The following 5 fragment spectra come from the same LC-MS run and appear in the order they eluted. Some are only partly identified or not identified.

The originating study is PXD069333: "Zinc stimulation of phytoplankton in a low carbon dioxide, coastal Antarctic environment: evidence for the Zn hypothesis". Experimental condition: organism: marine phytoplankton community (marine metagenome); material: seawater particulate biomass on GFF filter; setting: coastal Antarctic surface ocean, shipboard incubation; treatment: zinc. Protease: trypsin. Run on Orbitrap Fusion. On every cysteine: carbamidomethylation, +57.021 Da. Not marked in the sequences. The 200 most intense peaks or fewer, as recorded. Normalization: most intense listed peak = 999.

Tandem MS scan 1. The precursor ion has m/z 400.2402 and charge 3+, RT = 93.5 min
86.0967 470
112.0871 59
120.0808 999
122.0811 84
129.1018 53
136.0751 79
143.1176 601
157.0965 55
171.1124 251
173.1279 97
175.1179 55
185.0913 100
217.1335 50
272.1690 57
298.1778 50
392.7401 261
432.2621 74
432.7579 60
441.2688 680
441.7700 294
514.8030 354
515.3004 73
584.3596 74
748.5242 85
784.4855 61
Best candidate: not identified

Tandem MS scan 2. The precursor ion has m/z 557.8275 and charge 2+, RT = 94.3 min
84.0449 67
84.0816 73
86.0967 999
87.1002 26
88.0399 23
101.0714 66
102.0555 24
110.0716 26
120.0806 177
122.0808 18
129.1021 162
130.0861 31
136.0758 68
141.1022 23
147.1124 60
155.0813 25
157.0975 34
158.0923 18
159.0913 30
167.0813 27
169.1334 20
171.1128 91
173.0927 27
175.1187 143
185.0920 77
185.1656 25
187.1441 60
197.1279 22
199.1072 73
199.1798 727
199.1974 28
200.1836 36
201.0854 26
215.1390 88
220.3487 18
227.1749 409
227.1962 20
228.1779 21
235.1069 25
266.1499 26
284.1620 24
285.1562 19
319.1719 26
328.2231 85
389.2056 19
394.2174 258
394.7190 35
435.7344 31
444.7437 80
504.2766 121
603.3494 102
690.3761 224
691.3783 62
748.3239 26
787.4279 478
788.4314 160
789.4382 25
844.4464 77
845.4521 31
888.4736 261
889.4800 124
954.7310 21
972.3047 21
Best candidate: LITPSVVSE(me)R - leaning, 70%; or LITPSILSDR - doubtful, 20%; or something unlisted - doubtful, 10%
Explained peaks (top candidate):
mz,ion
175.1187,y1
504.2766,y4
603.3494,y5
690.3761,y6
787.4279,y7
394.2174,y7²⁺
888.4736,y8
444.7437,y8²⁺
227.1749,b2
328.2231,b3
158.0923,y1-NH3
435.7344,y8-H2O²⁺
199.1798,a2
157.0975,internal PS-CO
167.0813,internal PS-H2O
171.1128,internal TP-CO
185.0920,internal PS
187.1441,internal IT-CO
197.1279,internal IT-H2O
199.1072,internal TP
215.1390,internal IT
266.1499,internal PSV-H2O
284.1620,internal PSV
86.0967,imm(L/I)
87.1002,imm(L/I) 13C
200.1836,a2 13C
228.1779,b2 13C
394.7190,y7²⁺ 13C
691.3783,y6 13C
788.4314,y7 13C
789.4382,y7 13C2
889.4800,y8 13C

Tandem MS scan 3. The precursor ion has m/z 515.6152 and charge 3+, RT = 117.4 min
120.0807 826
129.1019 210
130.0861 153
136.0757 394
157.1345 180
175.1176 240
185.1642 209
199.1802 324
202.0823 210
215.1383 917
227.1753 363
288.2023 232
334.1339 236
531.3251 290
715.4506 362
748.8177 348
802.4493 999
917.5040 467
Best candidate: TIHRFSTTPTNLR with an M+1 precursor - doubtful, 35%; or something unlisted - leaning, 65%
Explained peaks:
mz,ion
175.1176,y1
288.2023,y2
802.4493,y7
215.1383,b2
120.0807,imm(F)

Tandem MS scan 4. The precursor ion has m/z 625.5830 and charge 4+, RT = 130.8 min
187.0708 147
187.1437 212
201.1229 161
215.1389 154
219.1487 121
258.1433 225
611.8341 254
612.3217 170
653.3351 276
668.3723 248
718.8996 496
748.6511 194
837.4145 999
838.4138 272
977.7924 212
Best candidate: DAPPPELETITLGSLKP(ox)APGSHQK - doubtful, 25%; or DAPPPELETITLGSLKPAP(ox)GSHQK - doubtful, 15%; or something unlisted - tentative, 60%
Explained peaks (top candidate):
mz,ion
653.3351,y6
837.4145,y8
611.8341,y12²⁺
668.3723,y13²⁺
718.8996,y14²⁺
187.0708,b2
258.1433,y2-NH3
187.1437,internal TI-CO
201.1229,internal SL
215.1389,internal TI
838.4138,y8 13C

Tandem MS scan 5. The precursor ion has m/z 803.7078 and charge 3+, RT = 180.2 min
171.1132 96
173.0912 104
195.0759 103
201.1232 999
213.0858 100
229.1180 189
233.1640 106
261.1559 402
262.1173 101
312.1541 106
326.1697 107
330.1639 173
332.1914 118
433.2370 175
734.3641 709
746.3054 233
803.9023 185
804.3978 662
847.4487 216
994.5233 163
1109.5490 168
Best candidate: unassigned